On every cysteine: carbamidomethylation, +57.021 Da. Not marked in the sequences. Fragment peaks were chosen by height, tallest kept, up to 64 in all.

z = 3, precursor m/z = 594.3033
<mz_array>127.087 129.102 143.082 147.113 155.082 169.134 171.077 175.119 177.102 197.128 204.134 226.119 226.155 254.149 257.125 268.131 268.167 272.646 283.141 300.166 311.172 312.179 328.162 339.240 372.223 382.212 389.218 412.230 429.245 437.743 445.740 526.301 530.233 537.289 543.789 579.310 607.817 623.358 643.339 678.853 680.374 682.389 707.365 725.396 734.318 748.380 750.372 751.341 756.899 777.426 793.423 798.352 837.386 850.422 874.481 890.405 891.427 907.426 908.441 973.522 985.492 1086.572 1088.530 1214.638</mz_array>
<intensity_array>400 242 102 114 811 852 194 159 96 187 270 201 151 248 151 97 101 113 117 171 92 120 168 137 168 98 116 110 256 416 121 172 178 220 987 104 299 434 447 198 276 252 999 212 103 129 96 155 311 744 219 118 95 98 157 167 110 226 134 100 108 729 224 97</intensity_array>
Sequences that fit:
- VGPP(ox)GPSGNAGPPGPPGPAGK [60%]
Precursor neutral mass: 1779.888 Da
Marked peaks: 129.102 -> a2 | 147.113 -> y1 | 204.134 -> y2 | 226.119 -> internal AGP | 226.155 -> a3 | 254.149 -> b3 | 268.131 -> internal GPP(ox) | 283.141 -> internal GPAG | 312.179 -> y7²⁺ | 372.223 -> y4 | 389.218 -> y9²⁺ | 429.245 -> y5 | 437.743 -> y10²⁺ | 526.301 -> y6 | 623.358 -> y7 | 680.374 -> y8 | 777.426 -> y9 | 874.481 -> y10 | 890.405 -> b11-NH3 | 907.426 -> b11

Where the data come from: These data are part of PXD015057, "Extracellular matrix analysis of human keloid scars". Sample source (organism): Homo sapiens. Digestion enzyme: trypsin. The measurements were made on Q Exactive.